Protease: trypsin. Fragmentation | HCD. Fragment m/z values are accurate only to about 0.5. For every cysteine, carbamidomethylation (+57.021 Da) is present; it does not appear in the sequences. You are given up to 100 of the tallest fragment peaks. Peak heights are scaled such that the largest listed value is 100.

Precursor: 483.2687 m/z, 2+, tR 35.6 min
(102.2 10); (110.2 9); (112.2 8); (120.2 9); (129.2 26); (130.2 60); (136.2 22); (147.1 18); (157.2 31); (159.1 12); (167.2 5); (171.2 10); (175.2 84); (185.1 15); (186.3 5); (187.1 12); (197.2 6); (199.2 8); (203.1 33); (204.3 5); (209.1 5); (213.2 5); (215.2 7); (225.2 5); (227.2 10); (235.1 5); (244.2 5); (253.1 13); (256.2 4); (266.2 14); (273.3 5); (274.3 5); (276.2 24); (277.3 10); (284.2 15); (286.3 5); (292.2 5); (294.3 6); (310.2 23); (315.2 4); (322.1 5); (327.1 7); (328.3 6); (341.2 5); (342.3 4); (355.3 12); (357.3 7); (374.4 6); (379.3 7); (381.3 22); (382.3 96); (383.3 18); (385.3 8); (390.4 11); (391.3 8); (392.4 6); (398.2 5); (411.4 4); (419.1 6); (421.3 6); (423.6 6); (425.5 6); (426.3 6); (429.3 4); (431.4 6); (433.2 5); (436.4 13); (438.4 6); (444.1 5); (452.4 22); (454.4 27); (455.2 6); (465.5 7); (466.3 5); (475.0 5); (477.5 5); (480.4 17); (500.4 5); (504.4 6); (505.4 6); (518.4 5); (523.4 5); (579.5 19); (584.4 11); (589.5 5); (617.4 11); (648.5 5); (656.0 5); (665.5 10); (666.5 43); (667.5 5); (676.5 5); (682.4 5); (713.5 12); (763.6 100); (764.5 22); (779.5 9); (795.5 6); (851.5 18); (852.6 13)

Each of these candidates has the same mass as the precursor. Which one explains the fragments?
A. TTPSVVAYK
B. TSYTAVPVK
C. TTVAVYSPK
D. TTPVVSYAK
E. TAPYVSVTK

A, sequence TTPSVVAYK.

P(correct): 0.99
Interpreted peaks: 129.2 y(1)-H2O+ | 130.2 y(1)-NH3+ | 136.2 immonium Y | 147.1 y(1)+ | 175.2 a(2)+ | 185.1 b(2)-H2O+ | 203.1 b(2)+ | 292.2 y(2)-H2O+ | 310.2 y(2)+ | 381.3 y(3)+ | 382.3 y(7)++ | 480.4 y(4)+ | 579.5 y(5)+ | 648.5 y(6)-H2O+ | 666.5 y(6)+ | 667.5 y(6)+ 13C | 763.6 y(7)+ | 764.5 y(7)+ 13C